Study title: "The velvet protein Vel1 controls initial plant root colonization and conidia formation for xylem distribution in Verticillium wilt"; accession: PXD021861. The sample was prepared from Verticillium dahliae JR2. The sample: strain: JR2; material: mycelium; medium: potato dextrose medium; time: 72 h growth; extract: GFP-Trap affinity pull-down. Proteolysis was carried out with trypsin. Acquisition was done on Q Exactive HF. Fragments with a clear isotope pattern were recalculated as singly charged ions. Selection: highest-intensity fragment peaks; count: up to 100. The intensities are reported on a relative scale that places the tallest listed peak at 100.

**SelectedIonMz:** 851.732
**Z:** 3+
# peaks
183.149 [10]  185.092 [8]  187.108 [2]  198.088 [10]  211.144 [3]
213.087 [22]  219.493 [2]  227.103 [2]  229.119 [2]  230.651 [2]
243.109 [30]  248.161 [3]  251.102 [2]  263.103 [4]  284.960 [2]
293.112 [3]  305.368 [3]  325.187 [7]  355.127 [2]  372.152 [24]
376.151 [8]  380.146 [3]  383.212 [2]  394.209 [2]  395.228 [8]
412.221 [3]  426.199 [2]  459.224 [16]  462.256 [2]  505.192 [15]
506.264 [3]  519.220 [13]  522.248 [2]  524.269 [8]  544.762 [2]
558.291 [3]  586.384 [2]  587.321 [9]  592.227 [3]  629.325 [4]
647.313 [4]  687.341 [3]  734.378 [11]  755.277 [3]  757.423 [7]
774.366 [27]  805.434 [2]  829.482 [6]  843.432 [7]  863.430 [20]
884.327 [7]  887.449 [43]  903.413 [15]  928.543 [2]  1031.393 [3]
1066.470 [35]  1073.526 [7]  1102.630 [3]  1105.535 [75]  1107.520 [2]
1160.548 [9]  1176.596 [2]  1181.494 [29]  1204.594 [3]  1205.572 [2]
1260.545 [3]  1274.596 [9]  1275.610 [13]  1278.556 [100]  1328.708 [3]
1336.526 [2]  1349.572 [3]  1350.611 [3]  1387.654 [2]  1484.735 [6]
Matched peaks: 248.161 -> y2 | 395.228 -> y3 | 524.269 -> y4 | 687.341 -> y5 | 774.366 -> y6 | 903.413 -> y7 | 1066.470 -> y8 | 1181.494 -> y9 | 1278.556 -> y10 | 1349.572 -> y11 | 243.109 -> b2 | 372.152 -> b3 | 519.220 -> b4 | 647.313 -> b5 | 843.432 -> b7 | 1105.535 -> b9 | 1204.594 -> b10 | 506.264 -> y4-H2O | 1260.545 -> y10-H2O | 355.127 -> b3-NH3 | 544.762 -> b9-NH3^2 | 629.325 -> b11-H2O^2 | 1176.596 -> a10 | 185.092 -> internal PD-CO | 213.087 -> internal PD | 251.102 -> internal SY | 263.103 -> internal FD | 293.112 -> internal YE | 376.151 -> internal PDY | 380.146 -> internal YES | 459.224 -> internal PVFD | 505.192 -> internal PDYE | 558.291 -> internal PVFDV | 592.227 -> internal PDYES
Match: [+57.0215]-GQEFKPVFDVAPDYESYEFTK
Confidence: more likely than not